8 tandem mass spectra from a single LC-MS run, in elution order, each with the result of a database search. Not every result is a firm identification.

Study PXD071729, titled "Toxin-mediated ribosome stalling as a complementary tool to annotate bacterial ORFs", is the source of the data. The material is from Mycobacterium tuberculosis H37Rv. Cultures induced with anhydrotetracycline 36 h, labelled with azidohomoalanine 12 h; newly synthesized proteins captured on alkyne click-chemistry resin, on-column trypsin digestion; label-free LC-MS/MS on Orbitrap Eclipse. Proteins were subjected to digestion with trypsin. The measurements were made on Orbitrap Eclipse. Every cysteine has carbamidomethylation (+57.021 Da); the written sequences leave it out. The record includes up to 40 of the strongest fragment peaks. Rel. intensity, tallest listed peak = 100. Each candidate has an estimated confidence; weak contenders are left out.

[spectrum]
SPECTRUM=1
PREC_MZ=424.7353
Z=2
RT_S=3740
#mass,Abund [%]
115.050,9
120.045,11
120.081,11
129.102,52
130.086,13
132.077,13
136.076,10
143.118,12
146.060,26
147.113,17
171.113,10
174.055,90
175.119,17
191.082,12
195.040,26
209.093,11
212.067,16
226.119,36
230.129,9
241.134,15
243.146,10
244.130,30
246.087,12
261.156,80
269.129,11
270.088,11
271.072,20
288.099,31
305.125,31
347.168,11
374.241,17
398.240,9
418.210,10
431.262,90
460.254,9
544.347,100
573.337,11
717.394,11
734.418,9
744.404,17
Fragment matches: 147.113 y1 +K; 261.156 y2 +N; 374.241 y3 +L; 431.262 y4 +G; 544.347 y5 +L; 734.418 y6 +W[+3.9949]; 305.125 b2 +NW[+3.9949]; 418.210 b3 +L; 129.102 y1-H2O; 130.086 y1-NH3; 243.146 y2-H2O; 244.130 y2-NH3; 717.394 y6-NH3; 288.099 b2-NH3; 143.118 int LG-CO; 171.113 int LG; 398.240 int LGLN
Peptide: NW[+3.9949]LGLNK (fairly confident)
Theoretical neutral mass: 847.4552 Da | Protein match: Malate synthase G (glcB, P9WK17) | Stretches of unproven order: none

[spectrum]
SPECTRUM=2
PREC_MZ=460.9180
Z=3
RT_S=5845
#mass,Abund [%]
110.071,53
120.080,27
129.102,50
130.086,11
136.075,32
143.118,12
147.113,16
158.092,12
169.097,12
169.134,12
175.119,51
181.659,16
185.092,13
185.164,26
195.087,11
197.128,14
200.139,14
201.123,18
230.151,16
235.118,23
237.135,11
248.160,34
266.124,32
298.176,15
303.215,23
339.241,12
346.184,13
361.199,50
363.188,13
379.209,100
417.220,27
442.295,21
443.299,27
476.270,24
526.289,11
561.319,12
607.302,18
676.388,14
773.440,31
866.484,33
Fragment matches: 147.113 y1 +K; 248.160 y2 +T; 363.188 y3 +D; 676.388 y6 +SIL; 773.440 y7 +P; 266.124 b2 +HQ; 379.209 b3 +L; 607.302 b5 +PM; 129.102 y1-H2O; 130.086 y1-NH3; 230.151 y2-H2O; 361.199 b3-H2O; 185.092 int PS; 201.123 int SI; 298.176 int PSI; 526.289 int PSILD; 110.071 immonium H
Peptide: HQLPMPSILDTK as its M+1 isotope (confident)
Theoretical neutral mass: 1378.7279 Da | Protein match: Valine--tRNA ligase (valS, P9WFS9) | Stretches of unproven order: H1-Q2, P4-M5, S7-L9

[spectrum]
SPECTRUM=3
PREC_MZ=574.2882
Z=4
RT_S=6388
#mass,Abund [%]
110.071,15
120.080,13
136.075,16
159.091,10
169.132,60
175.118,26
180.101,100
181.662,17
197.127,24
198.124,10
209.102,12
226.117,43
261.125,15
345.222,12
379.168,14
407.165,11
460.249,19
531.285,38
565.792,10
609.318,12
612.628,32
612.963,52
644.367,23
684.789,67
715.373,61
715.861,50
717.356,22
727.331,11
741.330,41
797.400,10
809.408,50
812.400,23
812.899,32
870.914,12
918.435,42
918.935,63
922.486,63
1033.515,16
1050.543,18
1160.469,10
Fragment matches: 175.118 y1 +R; 609.318 y9++; 812.400 y13++; 918.435 y15++ +PD; 612.628 y15+++; 261.125 b2 +LM[+15.9949]; 197.127 b2-CH4SO; 407.165 int PDGH; 110.071 immonium H; 120.080 immonium F; 159.091 immonium W; 612.963 y15+++ M+1; 812.899 y13++ M+1; 918.935 y15++ M+1
Peptide: LM[+15.9949]PVPDGHPDVFDREWPLR as its M+2 isotope (fairly confident)
Theoretical neutral mass: 2291.1157 Da | Protein match: Conserved protein (Rv0466, O53751) | Stretches of unproven order: L1-M2, P3-V4, P5-D6, G7-D10, V11-L18

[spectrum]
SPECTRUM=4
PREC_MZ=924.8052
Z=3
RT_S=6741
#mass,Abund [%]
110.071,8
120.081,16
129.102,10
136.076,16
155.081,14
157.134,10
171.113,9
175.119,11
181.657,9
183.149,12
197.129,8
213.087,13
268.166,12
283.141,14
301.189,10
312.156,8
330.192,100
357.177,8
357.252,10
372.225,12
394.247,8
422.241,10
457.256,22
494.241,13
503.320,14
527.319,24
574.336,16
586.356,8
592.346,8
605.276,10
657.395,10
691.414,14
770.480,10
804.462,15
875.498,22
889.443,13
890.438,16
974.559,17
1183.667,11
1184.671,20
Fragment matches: 301.189 y3 +GPK; 372.225 y4 +A; 586.356 y6 +TI; 657.395 y7 +A; 804.462 y8 +F; 875.498 y9 +A; 974.559 y10 +V; 357.177 b4; 129.102 y1-H2O; 157.134 a2; 268.166 int LGP; 120.081 immonium F; 136.076 immonium Y
Peptide: ALGDLGPVIYNM[+15.9949]YGSTEVAFATIAGPK as its M+1 isotope (fairly confident)
Theoretical neutral mass: 2770.3888 Da | Protein match: Long-chain-fatty-acid--CoA ligase FadD13 (fadD2, P95227) | Stretches of unproven order: A1-D4, L5-E17, T22-I23, G25-K27

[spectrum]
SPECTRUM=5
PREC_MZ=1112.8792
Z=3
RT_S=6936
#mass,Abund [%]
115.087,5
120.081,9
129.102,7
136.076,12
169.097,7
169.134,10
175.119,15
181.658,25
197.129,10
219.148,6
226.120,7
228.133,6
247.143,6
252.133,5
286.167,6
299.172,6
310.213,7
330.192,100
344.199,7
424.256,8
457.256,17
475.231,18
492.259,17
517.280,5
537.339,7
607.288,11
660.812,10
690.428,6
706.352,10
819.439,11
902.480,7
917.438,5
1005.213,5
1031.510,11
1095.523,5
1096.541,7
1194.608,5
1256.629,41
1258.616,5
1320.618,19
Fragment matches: 175.119 y1 +R; 492.259 y3 +W[+31.9898]V; 607.288 y4 +D; 706.352 y5 +V; 819.439 y6 +L; 1095.523 y8 +EM[+15.9949]; 1320.618 y10 +PQ; 660.812 y10++; 247.143 b2 +VF; 344.199 b3 +P; 475.231 y3-NH3; 902.480 y7-CH4SO; 1256.629 y10-CH4SO; 219.148 a2; 228.133 int AVG; 299.172 int NLA; 310.213 int PVL; 424.256 int PVLN; 537.339 int PVLNL; 120.081 immonium F; 136.076 immonium Y
Peptide: VFPVLNLAVGGSGGGDPATGSYPQEM[+15.9949]LVDW[+31.9898]VR (tentative)

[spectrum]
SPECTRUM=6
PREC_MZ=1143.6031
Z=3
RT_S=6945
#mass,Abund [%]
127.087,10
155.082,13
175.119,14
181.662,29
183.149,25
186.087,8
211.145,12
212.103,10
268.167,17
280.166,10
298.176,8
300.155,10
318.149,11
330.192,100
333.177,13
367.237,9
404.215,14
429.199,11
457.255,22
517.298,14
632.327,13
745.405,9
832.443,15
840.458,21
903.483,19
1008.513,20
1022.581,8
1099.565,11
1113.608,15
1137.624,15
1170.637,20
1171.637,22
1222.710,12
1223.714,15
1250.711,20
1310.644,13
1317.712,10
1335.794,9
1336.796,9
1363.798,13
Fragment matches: 333.177 y3 +GEK; 404.215 y4 +A; 517.298 y5 +L; 632.327 y6 +D; 745.405 y7 +L; 832.443 y8 +S; 903.483 y9 +A; 1113.608 y11 +PI; 1170.637 y12 +G; 1317.712 y13 +F; 300.155 b3 +LAD; 429.199 b4 +E; 840.458 b8; 1137.624 b11 +PIS; 1250.711 b12 +I; 1363.798 b13 +L; 1222.710 a12; 1335.794 a13; 268.167 int GPI; 280.166 int PIS-H2O; 298.176 int PIS; 1171.637 y12 M+1; 1223.714 a12 M+1; 1336.796 a13 M+1
Peptide: LADELAARPISILCANAGTATFGPIASLDLAGEK as its M+2 isotope (leaning) / LADELAARPISILCAN[+0.9840]AGTATFGPIASLDLAGEK as its M+1 isotope (doubtful)
The 1 Da shift has two readings: isotope or deamidation.
Protein match: Probable short-chain type dehydrogenase/reductase (Rv2509, I6Y9I3)

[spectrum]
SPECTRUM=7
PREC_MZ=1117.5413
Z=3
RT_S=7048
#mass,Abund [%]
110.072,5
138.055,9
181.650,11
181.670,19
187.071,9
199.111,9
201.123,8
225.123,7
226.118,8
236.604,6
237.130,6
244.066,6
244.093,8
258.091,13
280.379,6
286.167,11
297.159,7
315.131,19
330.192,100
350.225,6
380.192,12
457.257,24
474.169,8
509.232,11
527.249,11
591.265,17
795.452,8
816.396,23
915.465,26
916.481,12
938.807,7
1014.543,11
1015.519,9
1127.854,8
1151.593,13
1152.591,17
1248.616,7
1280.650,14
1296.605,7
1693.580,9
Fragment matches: 380.192 y7++; 816.396 y8 +G; 915.465 y9 +V; 1014.543 y10 +V; 1151.593 y11 +H; 1280.650 y12 +E; 187.071 b2 +AD; 315.131 b3 +Q; 1296.605 y23-NH3++; 474.169 int PCSE; 110.072 immonium H; 1152.591 y11 M+1
Peptide: ADQLGGPTPCSEWTINDLIEHVVGGNEQVGR as its M+2 isotope (fairly confident)
Theoretical neutral mass: 3347.5841 Da | Protein match: Uncharacterized protein Rv0738 (Rv0738, P9WKS3) | Stretches of unproven order: A1-D2, L4-I19, G25-R31

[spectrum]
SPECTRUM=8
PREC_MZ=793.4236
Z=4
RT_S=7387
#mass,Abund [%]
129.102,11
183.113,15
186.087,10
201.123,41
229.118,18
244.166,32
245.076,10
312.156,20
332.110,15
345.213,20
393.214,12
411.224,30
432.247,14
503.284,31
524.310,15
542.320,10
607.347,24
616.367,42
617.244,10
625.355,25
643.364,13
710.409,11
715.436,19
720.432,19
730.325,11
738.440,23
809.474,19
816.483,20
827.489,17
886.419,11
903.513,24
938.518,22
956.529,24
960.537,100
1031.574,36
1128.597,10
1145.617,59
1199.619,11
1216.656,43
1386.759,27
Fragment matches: 244.166 y2 +PK; 345.213 y3 +T; 432.247 y4 +S; 503.284 y5 +A; 616.367 y6 +L; 715.436 y7 +V; 816.483 y8 +T; 903.513 y9 +S; 960.537 y10 +G; 1031.574 y11 +A; 1145.617 y12 +N; 1216.656 y13 +A; 1386.759 y15 +GL; 229.118 b2 +EV; 542.320 b5 +TVL; 643.364 b6 +T; 827.489 b8 +LA; 956.529 b9 +E; 129.102 y1-H2O; 1128.597 y12-NH3; 1199.619 y13-NH3; 312.156 b3-H2O; 411.224 b4-H2O; 524.310 b5-H2O; 625.355 b6-H2O; 738.440 b7-H2O; 809.474 b8-H2O; 938.518 b9-H2O; 201.123 a2; 186.087 int AN; 245.076 int DE; 332.110 int ESD
Peptide: EVTVLTLAEIGVESDEVGLANAGSTVLASTPK (confident)
Theoretical neutral mass: 3169.6606 Da | Protein match: Electron transfer flavoprotein subunit beta (etfB, P9WNG7) | Stretches of unproven order: E1-V2, T3-L5, L7-A8, I10-V17, G18-L19, P31-K32